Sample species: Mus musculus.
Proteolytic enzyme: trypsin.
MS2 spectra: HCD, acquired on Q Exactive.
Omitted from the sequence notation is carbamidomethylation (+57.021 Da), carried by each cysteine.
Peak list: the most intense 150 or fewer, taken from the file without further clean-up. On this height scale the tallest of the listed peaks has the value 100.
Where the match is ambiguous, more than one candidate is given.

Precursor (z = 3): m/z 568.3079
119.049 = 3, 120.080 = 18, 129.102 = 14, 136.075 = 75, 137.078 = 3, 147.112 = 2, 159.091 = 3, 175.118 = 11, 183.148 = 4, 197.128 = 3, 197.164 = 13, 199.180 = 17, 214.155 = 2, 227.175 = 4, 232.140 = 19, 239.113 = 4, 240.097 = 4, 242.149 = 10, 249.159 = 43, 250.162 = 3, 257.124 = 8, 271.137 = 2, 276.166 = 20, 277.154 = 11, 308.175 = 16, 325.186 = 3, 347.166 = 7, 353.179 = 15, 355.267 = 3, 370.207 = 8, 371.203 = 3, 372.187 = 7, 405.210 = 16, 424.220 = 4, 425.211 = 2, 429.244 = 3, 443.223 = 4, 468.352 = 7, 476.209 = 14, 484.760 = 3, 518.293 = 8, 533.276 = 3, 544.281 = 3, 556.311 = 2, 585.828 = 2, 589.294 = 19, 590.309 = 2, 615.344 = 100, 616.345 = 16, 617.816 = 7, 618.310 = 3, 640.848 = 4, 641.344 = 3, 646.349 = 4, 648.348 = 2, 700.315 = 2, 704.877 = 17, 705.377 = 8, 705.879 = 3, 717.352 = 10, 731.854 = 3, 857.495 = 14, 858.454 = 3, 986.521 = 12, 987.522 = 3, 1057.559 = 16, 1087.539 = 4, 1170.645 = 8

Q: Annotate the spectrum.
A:
ion	m/z
y1 +R	175.12
y2 +T	276.17
y4 +LE	518.29
y5 +P	615.34
y5^2	308.18
y6^2 +K[GG]	429.24
y7 +E	986.52
y8 +A	1057.56
y9 +L	1170.65
y9^2	585.83
b2 +YL	277.15
b3 +Q	405.21
b4 +Q	533.28
b5 +L	646.35
y7-H2O^2	484.76
y11-H2O^2	704.88
b10-H2O^2	640.85
a2	249.16
internal LQ-CO	214.16
internal LQ	242.15
internal QQ	257.12
internal LQQ	370.21
internal EK[GG]	372.19
internal AEK[GG]-H2O	425.21
internal AEK[GG]	443.22
internal LAEK[GG]	556.31
imm. Y	136.08
imm. Y M+1	137.08
a2 M+1	250.16
y5 M+1	616.35
b10-H2O^2 M+1	641.34
y11-H2O^2 M+1	705.38
y11-H2O^2 M+2	705.88
y7 M+1	987.52

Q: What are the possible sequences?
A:
1) YLQQLAEK[GG]PLETR: high

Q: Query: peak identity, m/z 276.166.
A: mz=276.166; ion=y2; description=the last 2 residues (TR), charge 1+

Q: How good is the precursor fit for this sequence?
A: theoretical_mz=568.3089; error=-1.8 ppm.

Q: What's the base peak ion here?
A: Assignment for m/z 615.344: y5, i.e. the last 5 residues (PLETR), charge 1+.

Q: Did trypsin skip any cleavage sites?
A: No missed cleavages.